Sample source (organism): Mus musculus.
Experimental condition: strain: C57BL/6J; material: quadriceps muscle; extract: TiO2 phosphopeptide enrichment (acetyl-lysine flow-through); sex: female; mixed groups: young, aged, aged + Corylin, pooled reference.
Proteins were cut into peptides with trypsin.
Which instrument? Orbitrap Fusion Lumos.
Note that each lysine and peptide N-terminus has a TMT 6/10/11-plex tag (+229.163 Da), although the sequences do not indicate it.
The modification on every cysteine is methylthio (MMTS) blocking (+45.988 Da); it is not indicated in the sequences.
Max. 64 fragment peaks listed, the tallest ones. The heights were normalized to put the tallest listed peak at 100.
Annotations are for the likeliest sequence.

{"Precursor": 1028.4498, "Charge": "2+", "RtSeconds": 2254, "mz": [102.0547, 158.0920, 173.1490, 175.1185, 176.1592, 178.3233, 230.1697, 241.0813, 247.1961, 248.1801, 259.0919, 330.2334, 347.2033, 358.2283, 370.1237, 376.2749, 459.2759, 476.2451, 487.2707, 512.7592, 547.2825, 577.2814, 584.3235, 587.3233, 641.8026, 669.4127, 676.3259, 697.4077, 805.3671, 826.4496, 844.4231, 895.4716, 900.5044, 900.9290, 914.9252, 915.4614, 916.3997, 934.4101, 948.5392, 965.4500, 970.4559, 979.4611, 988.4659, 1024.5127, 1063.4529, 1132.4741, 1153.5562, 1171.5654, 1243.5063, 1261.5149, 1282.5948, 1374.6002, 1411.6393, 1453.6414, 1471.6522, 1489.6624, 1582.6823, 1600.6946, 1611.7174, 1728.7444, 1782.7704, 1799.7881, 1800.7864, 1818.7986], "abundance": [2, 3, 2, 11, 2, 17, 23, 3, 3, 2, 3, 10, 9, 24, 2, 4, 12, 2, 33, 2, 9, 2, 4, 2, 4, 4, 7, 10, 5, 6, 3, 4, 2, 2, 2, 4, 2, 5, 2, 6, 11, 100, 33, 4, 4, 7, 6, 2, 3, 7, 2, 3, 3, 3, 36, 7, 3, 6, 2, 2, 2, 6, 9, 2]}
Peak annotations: {"y1": 175.1185, "y3": 347.2033, "y4": 476.2451, "y5": 547.2825, "y6": 676.3259, "y7": 805.3671, "y8": 934.4101, "y9": 1063.4529, "b1": 358.2283, "b2": 487.2707, "b3": 584.3235, "b4": 697.4077, "b5": 826.4496, "y1-NH3": 158.0920, "y8-H2O": 916.3997, "y10-H3PO4": 1132.4741, "y11-H3PO4": 1261.5149, "y12-H3PO4": 1374.6002, "y13-H3PO4": 1471.6522, "y14-H3PO4": 1600.6946, "b6-H3PO4": 895.4716, "b7-H3PO4": 1024.5127, "b8-H3PO4": 1153.5562, "b9-H3PO4": 1282.5948, "b10-H3PO4": 1411.6393, "b12-H3PO4": 1611.7174, "a1": 330.2334, "a2": 459.2759, "a4": 669.4127, "prec-H3PO4^2+": 979.4611, "internal-EE-H2O": 241.0813, "internal-EE": 259.0919, "imm(E)": 102.0547, "whole tag": 230.1697}
Plausible peptides:
1. QEPIES[+79.9663]EEEEAEATR 0.99
Mods: phosphorylation on S6
Molecular formula: C78[13C]4H132N20[15N]O38P
Calculated monoisotopic mass: 2054.8884 Da
Precursor mass error: -1.6 ppm
Matched intensity: 72%
Cleavages seen: 13 of 14
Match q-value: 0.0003
Species: Mus musculus
Stretches of unproven order: A13-T14